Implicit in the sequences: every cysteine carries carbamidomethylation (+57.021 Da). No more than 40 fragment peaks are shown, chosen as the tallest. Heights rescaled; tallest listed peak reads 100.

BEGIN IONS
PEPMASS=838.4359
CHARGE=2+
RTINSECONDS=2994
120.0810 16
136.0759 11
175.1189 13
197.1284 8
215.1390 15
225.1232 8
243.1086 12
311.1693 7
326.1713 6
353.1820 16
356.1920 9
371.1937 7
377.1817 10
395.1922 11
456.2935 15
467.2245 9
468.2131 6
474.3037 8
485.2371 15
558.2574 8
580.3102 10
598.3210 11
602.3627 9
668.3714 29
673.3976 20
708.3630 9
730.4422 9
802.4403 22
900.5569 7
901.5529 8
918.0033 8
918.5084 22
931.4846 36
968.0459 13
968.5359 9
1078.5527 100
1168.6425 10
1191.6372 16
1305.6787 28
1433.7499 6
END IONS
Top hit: EIQNIFEEAQSLVR [0.99]
Chemical formula: C73H118N20O25
Theoretical neutral mass: 1674.8577 Da
Precursor error: -0.3 ppm
Matched intensity: 70%
Measured neutral mass: 1674.857 Da
Order taken from the database: E1-I2, S11-V13
Marked peaks: 175.1189 -> y1+ +R, 474.3037 -> y4+ +SLV, 602.3627 -> y5+ +Q, 673.3976 -> y6+ +A, 802.4403 -> y7+ +E, 931.4846 -> y8+ +E, 1078.5527 -> y9+ +F, 1191.6372 -> y10+ +I, 1305.6787 -> y11+ +N, 1433.7499 -> y12+ +Q, 371.1937 -> b3+ +EIQ, 485.2371 -> b4+ +N, 598.3210 -> b5+ +I, 456.2935 -> y4-H2O+, 708.3630 -> y12-H2O++, 225.1232 -> b2-H2O+, 353.1820 -> b3-H2O+, 467.2245 -> b4-H2O+, 468.2131 -> b4-NH3+, 580.3102 -> b5-H2O+, 215.1390 -> a2+, 243.1086 -> QN internal, 356.1920 -> IQN internal, 120.0810 -> Imm-F

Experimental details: The sample originates from Homo sapiens. Sample conditions: run type: fraction series; strain: Hep3B; material: cells; health: hepatocellular carcinoma; method: Q Exactive, data-dependent LC-MS/MS; fraction: fraction 10. Fragmentation method: HCD.